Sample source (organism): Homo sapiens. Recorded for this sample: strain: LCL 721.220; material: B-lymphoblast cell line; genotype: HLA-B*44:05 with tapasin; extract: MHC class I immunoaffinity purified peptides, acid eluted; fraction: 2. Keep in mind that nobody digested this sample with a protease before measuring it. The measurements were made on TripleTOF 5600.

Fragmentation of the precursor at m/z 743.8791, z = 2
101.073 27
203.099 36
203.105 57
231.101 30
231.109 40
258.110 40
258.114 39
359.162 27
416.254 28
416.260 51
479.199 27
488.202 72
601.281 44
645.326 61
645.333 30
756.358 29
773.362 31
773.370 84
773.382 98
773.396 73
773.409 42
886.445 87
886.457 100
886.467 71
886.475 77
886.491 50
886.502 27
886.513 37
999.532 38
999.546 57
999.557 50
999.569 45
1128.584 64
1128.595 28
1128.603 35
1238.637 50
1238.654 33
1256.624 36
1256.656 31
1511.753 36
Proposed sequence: TEQEIIQNDRQL (confidence 99%)
Modified residues: none
Molecular formula: C61H103N19O24
Monoisotopic mass: 1485.7423 Da
Precursor mass error: +0.9 ppm
Intensity explained: 33%
Backbone bonds with an ion: 7 of 11
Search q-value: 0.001
Source protein: Tuftelin-interacting protein 11 (TFIP11, Q9UBB9)
Location: 331-342
Species: Homo sapiens
Observed mass: 1485.744 Da
Peak labels: 203.105 = a2, 231.101 = b2, 359.162 = b3, 416.260 = y3, 488.202 = b4, 601.281 = b5, 645.333 = y5, 756.358 = y6-NH3, 773.396 = y6, 886.475 = y7, 999.557 = y8, 1128.603 = y9, 1238.654 = y10-H2O, 1256.656 = y10